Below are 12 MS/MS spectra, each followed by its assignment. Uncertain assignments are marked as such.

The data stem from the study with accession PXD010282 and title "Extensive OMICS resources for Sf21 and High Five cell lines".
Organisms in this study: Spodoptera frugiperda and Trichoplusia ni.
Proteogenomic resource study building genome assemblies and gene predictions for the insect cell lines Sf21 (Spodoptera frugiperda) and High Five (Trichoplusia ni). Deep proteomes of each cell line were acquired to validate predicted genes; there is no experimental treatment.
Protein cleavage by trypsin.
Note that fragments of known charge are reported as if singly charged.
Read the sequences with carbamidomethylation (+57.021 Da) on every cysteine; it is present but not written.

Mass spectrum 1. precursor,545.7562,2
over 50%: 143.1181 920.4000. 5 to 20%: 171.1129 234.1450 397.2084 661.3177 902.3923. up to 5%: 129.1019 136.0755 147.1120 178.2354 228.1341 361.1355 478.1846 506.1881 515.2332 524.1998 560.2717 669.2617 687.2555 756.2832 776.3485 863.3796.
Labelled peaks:
147.11	y1+
234.15	y2+
397.21	y3+
560.27	y4+
661.32	y5+
776.35	y6+
863.38	y7+
920.40	y8+
171.11	b2+
228.13	b3+
129.10	y1-H2O+
902.39	y8-H2O+
143.12	a2+
361.14	GSDT internal
136.08	Imm-Y
Call: AVGSDTYYSK
Conf.: secure, 99%
Competing matches: n/a
PTMs: none | Theoretical neutral mass: 1089.4979 Da | Precursor error: -0.0 ppm | Protein match: Plexin A3 (LOC113496157, A0A7E5VSG2) | Neutral mass: 1089.498 Da

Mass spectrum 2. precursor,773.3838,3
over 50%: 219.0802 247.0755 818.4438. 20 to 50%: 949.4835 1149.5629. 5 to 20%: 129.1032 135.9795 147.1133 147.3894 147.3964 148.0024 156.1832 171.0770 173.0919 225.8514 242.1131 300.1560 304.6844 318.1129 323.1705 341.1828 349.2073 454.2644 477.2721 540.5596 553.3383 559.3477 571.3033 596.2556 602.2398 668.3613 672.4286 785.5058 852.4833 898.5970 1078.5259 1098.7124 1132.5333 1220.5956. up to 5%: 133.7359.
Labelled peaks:
147.11	y1+
349.21	y3+
477.27	y4+
818.44	y8+
949.48	y9+
1078.53	y10+
1149.56	y11+
1220.60	y12+
247.08	b2+
318.11	b3+
129.10	y1-H2O+
1132.53	y11-NH3+
219.08	a2+
242.11	PGS internal
300.16	DLA internal
341.18	PGSV internal
454.26	PGSVI internal
553.34	PGSVIV internal
Call: DMAPGSVIVDLAAEMGGNIQTTK
Conf.: probable, 90%
Competing matches: n/a
PTMs: none | Theoretical neutral mass: 2317.1294 Da | Precursor error: +0.1 ppm | Protein match: NAD(P) transhydrogenase, mitochondrial (LOC113492713, A0A7E5VCW2) | Neutral mass: 2317.130 Da

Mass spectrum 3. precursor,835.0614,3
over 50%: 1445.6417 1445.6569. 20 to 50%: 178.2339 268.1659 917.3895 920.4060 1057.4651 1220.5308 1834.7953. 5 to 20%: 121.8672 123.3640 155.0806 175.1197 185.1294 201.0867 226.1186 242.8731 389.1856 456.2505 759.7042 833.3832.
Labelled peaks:
175.12	y1+
833.38	y7+
920.41	y8+
1057.47	y9+
1220.53	y10+
1445.64	y12+
155.08	b2-H2O+
268.17	b3-H2O+
185.13	LA internal
201.09	AE internal
226.12	PQ internal
389.19	PQY internal
Call: ATLAEALGETTPQYHSNSDNLDR
Conf.: probable, 90%
Competing matches: n/a
PTMs: none | Theoretical neutral mass: 2502.1623 Da | Precursor error: +0.0 ppm | Neutral mass: 2502.162 Da

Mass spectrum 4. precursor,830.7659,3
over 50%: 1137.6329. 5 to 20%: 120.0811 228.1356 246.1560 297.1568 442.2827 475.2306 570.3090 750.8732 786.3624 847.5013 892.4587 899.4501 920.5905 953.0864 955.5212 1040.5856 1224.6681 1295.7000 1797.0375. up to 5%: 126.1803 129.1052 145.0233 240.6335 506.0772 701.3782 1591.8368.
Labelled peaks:
246.16	y2+
475.23	y5+
1040.59	y10+
1137.63	y11+
1224.67	y12+
1295.70	y13+
1591.84	y16+
228.14	b3+
786.36	b9+
899.45	b10+
570.31	y6-H2O+
297.16	PAQ internal
Call: GGLAEDGSVIPAQASPPELLLGGDAR
Conf.: probable, 90%
Competing matches: n/a
PTMs: none | Theoretical neutral mass: 2489.2762 Da | Precursor error: -0.1 ppm | Protein match: ER membrane protein complex subunit 1 (LOC113496338, A0A7E5VSR4) | Neutral mass: 2489.276 Da

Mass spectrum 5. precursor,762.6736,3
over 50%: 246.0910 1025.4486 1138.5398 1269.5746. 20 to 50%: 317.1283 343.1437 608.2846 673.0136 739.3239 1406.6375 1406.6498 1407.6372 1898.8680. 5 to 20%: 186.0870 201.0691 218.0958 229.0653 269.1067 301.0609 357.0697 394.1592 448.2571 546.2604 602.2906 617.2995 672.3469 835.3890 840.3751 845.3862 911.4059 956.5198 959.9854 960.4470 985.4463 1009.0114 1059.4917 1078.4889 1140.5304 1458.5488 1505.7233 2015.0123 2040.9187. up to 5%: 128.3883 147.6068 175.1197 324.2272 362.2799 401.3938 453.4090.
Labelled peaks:
175.12	y1+
448.26	y4+
608.28	y5+
739.32	y6+
840.38	y7+
911.41	y8+
1025.45	y9+
1138.54	y10+
1269.57	y11+
1406.64	y12+
1505.72	y13+
1898.87	y16+
985.45	y17++
2040.92	y18+
246.09	b2+
317.13	b3+
229.07	b2-NH3+
218.10	a2+
186.09	NA internal
269.11	HM internal
394.16	TEY internal
1407.64	y12+ isotope
Call: MNAATEYVHMLNATMCATTR
Conf.: secure, 99%
Competing matches: n/a
PTMs: only the fixed ones | Theoretical neutral mass: 2285.0061 Da | Precursor error: -3.1 ppm | Protein match: serine--tRNA ligase (LOC113505465, A0A7E5WV00) | Neutral mass: 2284.999 Da

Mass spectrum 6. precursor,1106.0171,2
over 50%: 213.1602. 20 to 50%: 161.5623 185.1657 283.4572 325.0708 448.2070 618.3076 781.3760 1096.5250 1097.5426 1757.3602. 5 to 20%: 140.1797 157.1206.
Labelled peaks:
448.21	y4+
618.31	y6+
781.38	y7+
1096.53	y10+
213.16	b2+
185.17	a2+
Call: LVLNPSSDCEPFAYAVEDGK
Conf.: probable, 90%
Competing matches: n/a
PTMs: only the fixed ones | Theoretical neutral mass: 2210.0202 Da | Precursor error: -0.2 ppm | Protein match: Cell cycle control protein 50A isoform X1 (LOC113502967, A0A7E5WIM2) | Neutral mass: 2210.020 Da

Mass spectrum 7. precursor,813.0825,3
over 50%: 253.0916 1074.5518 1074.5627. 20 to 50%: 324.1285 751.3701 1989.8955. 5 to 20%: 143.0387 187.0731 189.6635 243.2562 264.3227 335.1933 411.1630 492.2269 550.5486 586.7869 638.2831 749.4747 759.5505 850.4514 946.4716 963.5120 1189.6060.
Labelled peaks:
335.19	y3+
1074.55	y11+
253.09	b2+
324.13	b3+
411.16	b4+
638.28	b6+
751.37	b7+
850.45	b8+
963.51	b9+
586.79	y12-NH3++
492.23	b5-H2O+
Call: DHASVQLVIADVDPATGRAADTSK
Conf.: probable, 90%
Competing matches: n/a
PTMs: none | Theoretical neutral mass: 2436.2245 Da | Precursor error: +0.5 ppm | Neutral mass: 2436.226 Da

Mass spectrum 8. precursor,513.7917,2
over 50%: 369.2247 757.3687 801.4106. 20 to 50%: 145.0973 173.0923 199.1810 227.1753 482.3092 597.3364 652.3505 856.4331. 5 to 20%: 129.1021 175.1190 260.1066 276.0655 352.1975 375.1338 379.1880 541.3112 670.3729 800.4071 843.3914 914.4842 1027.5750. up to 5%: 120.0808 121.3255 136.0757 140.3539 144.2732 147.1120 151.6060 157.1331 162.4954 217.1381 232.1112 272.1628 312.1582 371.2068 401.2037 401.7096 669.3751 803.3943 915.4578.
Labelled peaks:
147.11	y1+
371.21	y3+
541.31	y5+
669.38	y6+
800.41	y7+
227.18	b2+
129.10	y1-H2O+
652.35	y6-NH3+
199.18	a2+
Call: LLMQGLHSK
Conf.: secure, 98%
Competing matches: n/a
PTMs: none | Theoretical neutral mass: 1025.5692 Da | Precursor error: -0.3 ppm | Neutral mass: 1025.569 Da

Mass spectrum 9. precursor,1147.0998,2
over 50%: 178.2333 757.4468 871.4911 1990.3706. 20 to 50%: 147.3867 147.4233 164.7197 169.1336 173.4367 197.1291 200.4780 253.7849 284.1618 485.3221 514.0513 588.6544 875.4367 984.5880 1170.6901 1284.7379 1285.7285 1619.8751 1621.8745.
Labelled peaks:
757.45	y7+
871.49	y8+
984.59	y9+
1170.69	y11+
1284.74	y12+
1619.88	y15+
284.16	PVS internal
Call: TTPVSSTSTFNSVINPTLTTPK
Conf.: probable, 90%
Competing matches: n/a
PTMs: none | Theoretical neutral mass: 2292.1849 Da | Precursor error: +0.1 ppm | Protein match: E3 SUMO-protein ligase RanBP2-like (LOC113492734, A0A7E5VD10) | Neutral mass: 2292.185 Da

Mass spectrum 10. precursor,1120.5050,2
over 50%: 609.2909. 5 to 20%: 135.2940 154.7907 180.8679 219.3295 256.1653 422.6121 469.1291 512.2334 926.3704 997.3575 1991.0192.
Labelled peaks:
512.23	y4+
609.29	y5+
926.37	y8+
256.17	b3+
Call: AALM(+15.99)DGGNVDLQLSDDPYDSK
Conf.: uncertain, 60%
Competing matches: n/a
Neutral mass: 2238.995 Da

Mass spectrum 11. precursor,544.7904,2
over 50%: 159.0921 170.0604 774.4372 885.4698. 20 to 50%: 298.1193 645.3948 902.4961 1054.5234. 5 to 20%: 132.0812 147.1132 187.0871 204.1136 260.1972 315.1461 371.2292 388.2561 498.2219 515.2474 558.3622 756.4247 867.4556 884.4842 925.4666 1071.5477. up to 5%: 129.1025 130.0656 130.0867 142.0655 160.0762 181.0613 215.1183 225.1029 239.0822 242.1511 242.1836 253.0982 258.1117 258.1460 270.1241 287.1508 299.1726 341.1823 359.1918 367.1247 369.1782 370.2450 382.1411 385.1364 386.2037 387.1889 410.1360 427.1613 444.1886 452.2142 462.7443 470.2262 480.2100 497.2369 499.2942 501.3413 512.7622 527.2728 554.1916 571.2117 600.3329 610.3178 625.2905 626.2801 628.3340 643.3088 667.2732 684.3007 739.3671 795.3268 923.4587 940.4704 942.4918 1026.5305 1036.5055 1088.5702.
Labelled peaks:
147.11	y1+
260.20	y2+
388.26	y3+
501.34	y4+
558.36	y5+
645.39	y6+
774.44	y7+
902.50	y8+
315.15	b2+
444.19	b3+
129.10	y1-H2O+
130.09	y1-NH3+
370.25	y3-H2O+
371.23	y3-NH3+
756.42	y7-H2O+
884.48	y8-H2O+
885.47	y8-NH3+
298.12	b2-NH3+
427.16	b3-NH3+
571.21	b5-NH3+
684.30	b6-NH3+
287.15	a2+
1088.57	prec+
242.15	LQ internal
258.15	SGL internal
299.17	GLQ internal
386.20	SGLQ internal
387.19	ESGL internal
159.09	Imm-W
Call: WQESGLQLK
Conf.: secure, 99%
Competing matches: n/a
PTMs: none | Theoretical neutral mass: 1087.5662 Da | Precursor error: +0.0 ppm | Protein match: Eukaryotic translation initiation factor 4 gamma 3 isoform X1 (LOC113495640, A0A7E5VPR5) | Neutral mass: 1087.566 Da

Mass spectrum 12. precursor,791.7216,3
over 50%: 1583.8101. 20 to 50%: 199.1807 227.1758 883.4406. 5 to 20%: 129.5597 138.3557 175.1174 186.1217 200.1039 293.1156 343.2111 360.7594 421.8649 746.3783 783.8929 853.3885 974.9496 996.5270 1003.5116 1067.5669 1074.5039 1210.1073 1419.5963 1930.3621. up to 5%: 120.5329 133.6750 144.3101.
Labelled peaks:
175.12	y1+
343.21	y3+
1419.60	y13+
853.39	y16++
227.18	b2+
199.18	a2+
Call: ILAQLETGKGDDETSQQSEAPR
Conf.: uncertain, 60%
Competing matches: n/a
Neutral mass: 2372.143 Da